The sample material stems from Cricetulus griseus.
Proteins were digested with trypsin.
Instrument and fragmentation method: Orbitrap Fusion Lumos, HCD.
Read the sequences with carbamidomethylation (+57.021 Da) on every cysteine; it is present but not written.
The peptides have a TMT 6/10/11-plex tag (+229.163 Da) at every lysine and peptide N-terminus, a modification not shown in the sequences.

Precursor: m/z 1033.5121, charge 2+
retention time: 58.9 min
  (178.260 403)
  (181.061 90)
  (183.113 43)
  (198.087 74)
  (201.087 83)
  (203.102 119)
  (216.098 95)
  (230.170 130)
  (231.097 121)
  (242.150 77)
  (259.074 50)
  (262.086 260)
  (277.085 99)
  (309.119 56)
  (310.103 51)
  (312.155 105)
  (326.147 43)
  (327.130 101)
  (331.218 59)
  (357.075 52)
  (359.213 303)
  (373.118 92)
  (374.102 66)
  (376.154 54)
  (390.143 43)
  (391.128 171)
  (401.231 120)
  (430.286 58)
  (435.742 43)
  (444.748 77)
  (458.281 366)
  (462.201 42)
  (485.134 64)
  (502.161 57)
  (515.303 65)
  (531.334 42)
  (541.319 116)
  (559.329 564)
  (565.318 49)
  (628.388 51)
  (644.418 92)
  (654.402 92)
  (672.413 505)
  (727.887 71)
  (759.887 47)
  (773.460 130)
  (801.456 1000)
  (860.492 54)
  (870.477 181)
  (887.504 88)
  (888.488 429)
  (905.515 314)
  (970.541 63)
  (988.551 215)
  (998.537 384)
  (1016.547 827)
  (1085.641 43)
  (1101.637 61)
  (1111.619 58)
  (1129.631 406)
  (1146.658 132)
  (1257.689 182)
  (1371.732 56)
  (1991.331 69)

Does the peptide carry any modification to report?
Yes, it is modified: oxidation on M11.

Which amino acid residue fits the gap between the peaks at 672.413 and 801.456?
Observed 129.043, residue mass 129.043, matched to glutamate (E).

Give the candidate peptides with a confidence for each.
EVTLESQLQNM(ox)EVTEA [firm, 99%]

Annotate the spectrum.
int(SQ-H2O) 198.087
y2-H2O 201.087
int(TE-CO) 203.102
int(SQ) 216.098
tag ion 230.170
int(TE) 231.097
int(QL) 242.150
int(M(ox)E-H2O) 259.074
int(NM(ox)) 262.086
int(M(ox)E) 277.085
a1 331.218
b1 359.213
int(NM(ox)E-H2O) 373.118
int(M(ox)EV) 376.154
int(QNM(ox)) 390.143
int(NM(ox)E) 391.128
a2 430.286
b2 458.281
a3 531.334
b3-H2O 541.319
b3 559.329
a4 644.418
b4-H2O 654.402
b4 672.413
a5 773.460
b5 801.456
a6 860.492
b6-H2O 870.477
b6 888.488
a7 988.551
b7-H2O 998.537
b7 1016.547
a8 1101.637
b8-H2O 1111.619
b8 1129.631
b9 1257.689
b10 1371.732